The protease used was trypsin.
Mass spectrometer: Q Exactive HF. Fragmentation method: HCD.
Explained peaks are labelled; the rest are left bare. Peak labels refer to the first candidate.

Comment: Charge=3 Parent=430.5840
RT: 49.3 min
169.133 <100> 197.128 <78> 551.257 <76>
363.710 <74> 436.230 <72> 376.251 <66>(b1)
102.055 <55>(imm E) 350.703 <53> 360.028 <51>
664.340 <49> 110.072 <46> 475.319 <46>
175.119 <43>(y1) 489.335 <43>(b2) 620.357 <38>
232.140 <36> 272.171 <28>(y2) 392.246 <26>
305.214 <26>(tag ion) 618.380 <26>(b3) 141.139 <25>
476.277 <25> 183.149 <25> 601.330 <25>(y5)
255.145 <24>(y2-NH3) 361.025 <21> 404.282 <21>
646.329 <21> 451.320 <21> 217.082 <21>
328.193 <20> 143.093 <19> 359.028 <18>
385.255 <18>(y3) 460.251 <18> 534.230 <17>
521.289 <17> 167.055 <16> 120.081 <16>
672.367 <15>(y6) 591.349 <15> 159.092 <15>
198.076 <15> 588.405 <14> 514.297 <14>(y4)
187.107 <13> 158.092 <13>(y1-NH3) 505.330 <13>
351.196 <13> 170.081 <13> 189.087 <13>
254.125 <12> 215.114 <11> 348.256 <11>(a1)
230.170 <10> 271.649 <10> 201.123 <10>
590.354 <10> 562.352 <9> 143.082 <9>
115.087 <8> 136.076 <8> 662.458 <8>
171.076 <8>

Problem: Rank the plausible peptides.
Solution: [TMTpro]-ALEASEIPR
Confidence: almost certain, 99%

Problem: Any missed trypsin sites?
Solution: Zero.

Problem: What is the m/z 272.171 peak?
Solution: You are looking at y2 at m/z 272.171, which corresponds to the last 2 residues (PR), charge 1+.

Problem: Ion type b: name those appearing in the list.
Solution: b1, b2 and b3.

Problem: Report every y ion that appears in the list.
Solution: y1, y2, y3, y4, y5 and y6.